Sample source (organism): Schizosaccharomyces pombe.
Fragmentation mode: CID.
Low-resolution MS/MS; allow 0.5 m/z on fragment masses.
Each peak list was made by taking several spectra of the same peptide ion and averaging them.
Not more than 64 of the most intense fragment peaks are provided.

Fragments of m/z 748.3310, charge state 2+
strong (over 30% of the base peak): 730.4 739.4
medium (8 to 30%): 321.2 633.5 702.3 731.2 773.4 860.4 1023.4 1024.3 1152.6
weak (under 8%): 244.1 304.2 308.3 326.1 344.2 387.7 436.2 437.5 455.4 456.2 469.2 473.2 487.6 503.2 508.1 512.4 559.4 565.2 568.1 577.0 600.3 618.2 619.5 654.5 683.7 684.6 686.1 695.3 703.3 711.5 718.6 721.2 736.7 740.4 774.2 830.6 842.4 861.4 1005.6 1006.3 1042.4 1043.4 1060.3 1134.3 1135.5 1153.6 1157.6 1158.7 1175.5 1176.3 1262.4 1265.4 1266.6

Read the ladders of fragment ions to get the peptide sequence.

Taking the precursor at m/z 748.3310 with its charge of 2+, we get a neutral mass of 1494.647 Da.

y ladder as read from the C-terminus, with water plus a proton (19.018) as the base:
y(n) 321.2: +302.2 = a stretch that the mass alone does not identify
y(n) 436.2: +115.0 = D
y(n) 565.2: +129.0 = E
y(n) 702.3: +137.1 = H
y(n) 773.4: +71.1 = A
y(n) 860.4: +87.0 = S
y(n) 1023.4: +163.0 = Y
y(n) 1152.6: +129.2 = E
Interval from the last y ion to the full peptide (MH+): 343.1 = a stretch that the mass alone does not identify

b ions: N-terminus first, starting mass one proton (1.007):
b(n) 344.2: +343.2 = a stretch that the mass alone does not identify
b(n) 473.2: +129.0 = E
b(n) 1175.5: +702.3 = a stretch that the mass alone does not identify
b(n) 1262.4: +86.9 = S
Subtract the last b ion from the whole peptide (MH+, less water): 215.2 = a gap that may be K/Q + S, or N + T (this step gives no order)

These steps get as far as [gap 343.2]EYSAHEDS[gap 215.2], leaving the gaps open.

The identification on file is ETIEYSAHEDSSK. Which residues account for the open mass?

343.2: ETI, 343.174 by calculation
215.2: SK, 215.127 by calculation
Whole peptide: calculated 1494.647 Da, measured 1494.647.

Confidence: secure
Assignments: 321.2 y3 +SSK; 436.2 y4 +D; 565.2 y5 +E; 702.3 y6 +H; 773.4 y7 +A; 860.4 y8 +S; 1023.4 y9 +Y; 512.4 y9++; 1152.6 y10 +E; 577.0 y10++; 633.5 y11++ +I; 344.2 b3 +ETI; 473.2 b4 +E; 1175.5 b10; 1262.4 b11 +S; 1135.5 y10-NH3; 326.1 b3-H2O; 618.2 b5-H2O; 1042.4 b9-H2O; 1157.6 b10-H2O; 695.3 a6; 739.4 parent-H2O++; 703.3 y6 M+1; 861.4 y8 M+1; 1024.3 y9 M+1; 1043.4 b9-H2O M+1; 1153.6 y10 M+1; 1158.7 b10-H2O M+1; 1176.3 b10 M+1